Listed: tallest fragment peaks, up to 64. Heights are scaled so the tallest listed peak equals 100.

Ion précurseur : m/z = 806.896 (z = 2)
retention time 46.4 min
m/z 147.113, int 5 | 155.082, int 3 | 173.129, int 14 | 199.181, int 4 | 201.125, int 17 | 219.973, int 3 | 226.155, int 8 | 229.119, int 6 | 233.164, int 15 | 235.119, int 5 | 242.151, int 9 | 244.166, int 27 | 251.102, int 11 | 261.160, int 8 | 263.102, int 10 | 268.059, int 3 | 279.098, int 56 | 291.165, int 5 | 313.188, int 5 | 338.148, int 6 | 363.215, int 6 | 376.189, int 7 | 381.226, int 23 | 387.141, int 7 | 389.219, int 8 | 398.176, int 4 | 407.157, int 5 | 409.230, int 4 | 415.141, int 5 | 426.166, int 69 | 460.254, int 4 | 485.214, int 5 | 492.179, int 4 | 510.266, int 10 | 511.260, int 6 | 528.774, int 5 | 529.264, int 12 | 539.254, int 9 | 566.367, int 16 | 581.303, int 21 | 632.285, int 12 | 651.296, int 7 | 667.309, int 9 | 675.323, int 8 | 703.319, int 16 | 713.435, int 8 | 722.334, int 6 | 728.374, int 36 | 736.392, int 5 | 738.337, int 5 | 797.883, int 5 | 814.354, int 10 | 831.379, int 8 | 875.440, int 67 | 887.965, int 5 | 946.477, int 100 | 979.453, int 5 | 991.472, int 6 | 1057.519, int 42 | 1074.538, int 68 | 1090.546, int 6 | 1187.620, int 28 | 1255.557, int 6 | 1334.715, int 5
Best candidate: YDFLQAFFAEHPK
P(correct): 0.99
PTMs: none; Chemical formula: C79H105N17O20; Monoisotopic mass: 1611.7722 Da; Matched intensity: 77%; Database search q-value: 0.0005
What each peak is: y1 147.113, y2-18 226.155, internal FL-28 233.164, internal HP 235.119, internal LQ 242.151, y2 244.166, a2 251.102, internal FL 261.160, internal DF 263.102, b2 279.098, internal LQA 313.188, internal AEH 338.148, y3-18 363.215, internal DFL 376.189, y3 381.226, internal FLQ 389.219, a3 398.176, b3 426.166, internal FLQA 460.254, internal FAEH 485.214, y4 510.266, y9-18^2 528.774, y9-17^2 529.264, b4 539.254, y5 581.303, b5 667.309, y6 728.374, b6 738.337, p-18^2 797.883, y7 875.440, y8 946.477, y9-17 1057.519, y9 1074.538, y10 1187.620

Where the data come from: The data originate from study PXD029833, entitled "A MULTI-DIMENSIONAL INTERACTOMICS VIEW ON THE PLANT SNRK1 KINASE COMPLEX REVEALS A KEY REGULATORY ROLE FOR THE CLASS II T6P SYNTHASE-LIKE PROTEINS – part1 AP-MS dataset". Biological source: Arabidopsis thaliana. Protein digestion was performed with trypsin.